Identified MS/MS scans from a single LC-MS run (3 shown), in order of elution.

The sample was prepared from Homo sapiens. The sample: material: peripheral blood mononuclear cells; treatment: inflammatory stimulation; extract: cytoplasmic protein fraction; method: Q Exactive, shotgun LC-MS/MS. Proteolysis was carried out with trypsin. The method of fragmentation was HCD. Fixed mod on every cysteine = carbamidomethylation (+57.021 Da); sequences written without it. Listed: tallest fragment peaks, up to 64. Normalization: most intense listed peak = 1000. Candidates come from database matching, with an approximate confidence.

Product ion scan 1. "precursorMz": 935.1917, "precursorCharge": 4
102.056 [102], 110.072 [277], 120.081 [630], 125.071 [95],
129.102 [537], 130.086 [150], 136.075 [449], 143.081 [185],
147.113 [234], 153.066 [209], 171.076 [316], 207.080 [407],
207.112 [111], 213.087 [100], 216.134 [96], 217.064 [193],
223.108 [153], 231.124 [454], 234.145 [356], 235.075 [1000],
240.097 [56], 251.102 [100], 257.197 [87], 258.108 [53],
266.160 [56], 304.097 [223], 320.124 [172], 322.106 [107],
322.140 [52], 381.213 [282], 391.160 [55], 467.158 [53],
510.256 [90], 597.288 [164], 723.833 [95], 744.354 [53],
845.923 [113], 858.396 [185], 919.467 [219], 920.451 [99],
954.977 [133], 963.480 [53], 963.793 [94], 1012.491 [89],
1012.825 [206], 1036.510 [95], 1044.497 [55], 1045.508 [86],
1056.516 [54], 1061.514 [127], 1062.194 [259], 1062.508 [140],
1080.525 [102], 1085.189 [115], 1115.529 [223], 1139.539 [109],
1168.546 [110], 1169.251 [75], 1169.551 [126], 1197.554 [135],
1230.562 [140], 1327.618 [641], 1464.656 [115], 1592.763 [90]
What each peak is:
  147.113 y1
  234.145 y2
  381.213 y3
  510.256 y4
  597.288 y5
  744.354 y6
  858.396 y7
  1044.497 y9
  1115.529 y10
  1230.562 y11
  1327.618 y12
  1464.656 y13
  1592.763 y14
  963.480 y24^3
  1012.491 y25^3
  1061.514 y26^3
  1085.189 y27^3
  1139.539 y28^3
  1168.546 y29^3
  1197.554 y30^3
  235.075 b2
  322.106 b3
  129.102 y1-18
  130.086 y1-17
  216.134 y2-18
  723.833 y13-18^2
  171.076 b2-64
  217.064 b2-18
  258.108 b3-64
  304.097 b3-18
  467.158 b4-18
  207.080 a2
  213.087 int(PD)
  223.108 int(SY-28)
  251.102 int(SY)
  257.197 int(KK)
  266.160 int(HK)
  322.140 int(SYA)
  102.056 E immonium
  110.072 H immonium
  120.081 F immonium
  136.075 Y immonium
  1012.825 y25^3 M+1
Best hit: M[Oxidation]SSYAFFVQTCREEHKKKHPDASVNFSEFSK
Confidence in the match: very strong, 99%

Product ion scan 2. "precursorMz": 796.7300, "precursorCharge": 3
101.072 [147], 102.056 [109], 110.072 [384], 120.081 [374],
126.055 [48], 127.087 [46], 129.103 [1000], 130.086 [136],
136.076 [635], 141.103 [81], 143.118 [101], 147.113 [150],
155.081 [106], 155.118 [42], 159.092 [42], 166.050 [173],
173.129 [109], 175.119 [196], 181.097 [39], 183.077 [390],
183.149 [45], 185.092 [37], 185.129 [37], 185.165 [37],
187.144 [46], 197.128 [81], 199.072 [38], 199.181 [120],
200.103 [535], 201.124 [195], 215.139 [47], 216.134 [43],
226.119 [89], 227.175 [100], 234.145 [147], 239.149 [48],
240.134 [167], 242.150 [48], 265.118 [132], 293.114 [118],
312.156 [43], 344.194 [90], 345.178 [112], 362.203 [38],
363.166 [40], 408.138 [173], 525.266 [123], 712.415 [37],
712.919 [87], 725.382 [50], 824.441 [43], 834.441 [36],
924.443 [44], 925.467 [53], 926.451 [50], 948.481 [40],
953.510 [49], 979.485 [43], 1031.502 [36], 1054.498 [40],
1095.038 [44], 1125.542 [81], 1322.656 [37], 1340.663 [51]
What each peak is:
  147.113 y1
  234.145 y2
  362.203 y3
  525.266 y4
  725.382 y6
  925.467 y8
  1054.498 y9
  1125.542 y10
  1340.663 y12
  834.441 y15^2
  948.481 y17^2
  200.103 b2
  363.166 b3
  129.103 y1-18
  130.086 y1-17
  216.134 y2-18
  344.194 y3-18
  345.178 y3-17
  1322.656 y12-18
  183.077 b2-17
  408.138 int(YED)
  101.072 Q immonium
  102.056 E immonium
  136.076 Y immonium
Best hit: AQYEDIAQKSKAEAESLYQSK with an M+1 precursor
Confidence in the match: strong, 90%

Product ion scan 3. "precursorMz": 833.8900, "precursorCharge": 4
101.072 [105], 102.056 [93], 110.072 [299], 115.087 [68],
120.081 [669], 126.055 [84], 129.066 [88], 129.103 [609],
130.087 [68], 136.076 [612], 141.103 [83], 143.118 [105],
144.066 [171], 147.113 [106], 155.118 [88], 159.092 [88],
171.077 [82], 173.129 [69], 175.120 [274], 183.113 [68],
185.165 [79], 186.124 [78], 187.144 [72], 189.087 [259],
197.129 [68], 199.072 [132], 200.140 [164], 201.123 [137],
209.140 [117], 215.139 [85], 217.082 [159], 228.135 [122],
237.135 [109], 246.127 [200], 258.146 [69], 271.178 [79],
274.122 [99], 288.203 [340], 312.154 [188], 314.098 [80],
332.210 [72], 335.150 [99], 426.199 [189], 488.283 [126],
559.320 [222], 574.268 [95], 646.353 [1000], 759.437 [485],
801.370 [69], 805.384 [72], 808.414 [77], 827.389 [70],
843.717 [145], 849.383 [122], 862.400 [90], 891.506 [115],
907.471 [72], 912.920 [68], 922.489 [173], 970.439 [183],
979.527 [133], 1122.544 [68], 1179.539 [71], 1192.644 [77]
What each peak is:
  175.120 y1
  288.203 y2
  488.283 y4
  559.320 y5
  646.353 y6
  759.437 y7
  979.527 y9
  217.082 b2
  912.920 b15^2
  970.439 b16^2
  271.178 y2-17
  199.072 b2-18
  314.098 b3-18
  189.087 a2
  173.129 int(IS-28)
  183.113 int(IS-18)
  201.123 int(IS)
  102.056 E immonium
  120.081 F immonium
  136.076 Y immonium
Best hit: DTDSEEEIREAFRVFDKDGNGYISAAELR
Confidence in the match: strong, 90%